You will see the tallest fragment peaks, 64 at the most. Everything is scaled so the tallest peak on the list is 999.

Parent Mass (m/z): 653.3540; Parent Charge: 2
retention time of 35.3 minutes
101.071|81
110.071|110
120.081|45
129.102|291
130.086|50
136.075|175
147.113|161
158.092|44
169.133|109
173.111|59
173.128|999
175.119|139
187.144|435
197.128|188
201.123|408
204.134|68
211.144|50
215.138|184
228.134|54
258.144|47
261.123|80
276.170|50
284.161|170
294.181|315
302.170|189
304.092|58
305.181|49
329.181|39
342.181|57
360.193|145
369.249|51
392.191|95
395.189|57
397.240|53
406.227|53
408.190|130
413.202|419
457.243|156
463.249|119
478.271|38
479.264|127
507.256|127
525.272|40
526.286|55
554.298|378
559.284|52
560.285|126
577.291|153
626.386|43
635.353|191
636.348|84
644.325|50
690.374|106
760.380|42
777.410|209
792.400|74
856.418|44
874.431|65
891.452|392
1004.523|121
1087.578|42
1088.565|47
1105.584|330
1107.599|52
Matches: {"TVTLNSLNGTTGK": 0.99}
PTMs: none
Chemical formula: C54H96N16O21
Theoretical neutral mass: 1304.6936 Da
Bond coverage: 11 of 12
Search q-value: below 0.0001
Measured neutral mass: 1304.693 Da
Order not shown by the fragments: T1-V2
Ion assignments: [(129.102, "y1-H2O"), (130.086, "y1-NH3"), (147.113, "y1"), (173.128, "a2"), (187.144, "int(TL-CO)"), (197.128, "int(TL-H2O)"), (201.123, "b2"), (204.134, "y2"), (215.138, "int(TL)"), (228.134, "int(LN)"), (284.161, "b3-H2O"), (302.170, "b3"), (305.181, "y3"), (329.181, "int(TLN)"), (397.240, "b4-H2O"), (406.227, "y4"), (463.249, "y5"), (559.284, "y6-H2O"), (577.291, "y6"), (690.374, "y7"), (760.380, "y8-NH3"), (777.410, "y8"), (874.431, "y9-NH3"), (891.452, "y9"), (1087.578, "y11-H2O"), (1088.565, "y11-NH3"), (1105.584, "y11")]

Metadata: This sample is of Maribacter sp. MAR_2009_72 origin. The digestion used trypsin. For these measurements the instrument was Q Exactive HF and fragmentation was done by HCD.